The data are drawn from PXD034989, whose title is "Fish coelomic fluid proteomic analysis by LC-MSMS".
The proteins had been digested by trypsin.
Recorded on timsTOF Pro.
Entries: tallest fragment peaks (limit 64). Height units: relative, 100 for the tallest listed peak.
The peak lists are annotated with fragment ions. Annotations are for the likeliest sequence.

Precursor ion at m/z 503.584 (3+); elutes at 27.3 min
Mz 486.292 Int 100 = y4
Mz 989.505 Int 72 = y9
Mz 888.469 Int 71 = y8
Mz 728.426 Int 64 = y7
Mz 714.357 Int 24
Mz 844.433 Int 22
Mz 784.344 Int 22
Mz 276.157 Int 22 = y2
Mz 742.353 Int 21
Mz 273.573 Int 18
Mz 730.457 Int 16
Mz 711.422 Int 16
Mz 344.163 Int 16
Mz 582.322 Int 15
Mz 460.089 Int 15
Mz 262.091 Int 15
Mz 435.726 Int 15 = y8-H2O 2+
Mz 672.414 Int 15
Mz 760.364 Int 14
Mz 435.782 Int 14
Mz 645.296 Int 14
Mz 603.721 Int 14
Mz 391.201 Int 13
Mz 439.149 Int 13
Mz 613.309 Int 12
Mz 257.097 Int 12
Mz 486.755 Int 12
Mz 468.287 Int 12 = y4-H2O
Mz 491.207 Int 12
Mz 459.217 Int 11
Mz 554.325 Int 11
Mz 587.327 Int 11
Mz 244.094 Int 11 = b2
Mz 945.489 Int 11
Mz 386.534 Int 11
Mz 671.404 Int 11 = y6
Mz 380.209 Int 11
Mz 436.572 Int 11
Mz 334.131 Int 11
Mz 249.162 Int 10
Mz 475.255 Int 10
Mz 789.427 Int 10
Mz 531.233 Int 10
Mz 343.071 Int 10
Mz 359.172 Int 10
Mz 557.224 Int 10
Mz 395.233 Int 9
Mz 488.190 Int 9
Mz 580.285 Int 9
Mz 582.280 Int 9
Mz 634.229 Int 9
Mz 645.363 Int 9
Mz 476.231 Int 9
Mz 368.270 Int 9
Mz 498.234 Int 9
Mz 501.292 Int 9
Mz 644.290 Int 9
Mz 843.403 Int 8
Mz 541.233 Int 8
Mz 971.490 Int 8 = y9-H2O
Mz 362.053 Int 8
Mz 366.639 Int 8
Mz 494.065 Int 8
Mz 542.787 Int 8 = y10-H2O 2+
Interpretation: DQYLTC[Carbamidomethyl]GGKPLEK
Estimated probability: 99%
PTMs: carbamidomethylation on C6; Formula: C65H105N17O22S; Calculated mass: 1507.7341 Da; Explained intensity: 38%; Cleavages seen: 7 of 12; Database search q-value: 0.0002; Neutral mass: 1507.730 Da; Stretches of unproven order: D1-Q2, Y3-L4, G8-K9, P10-L11, E12-K13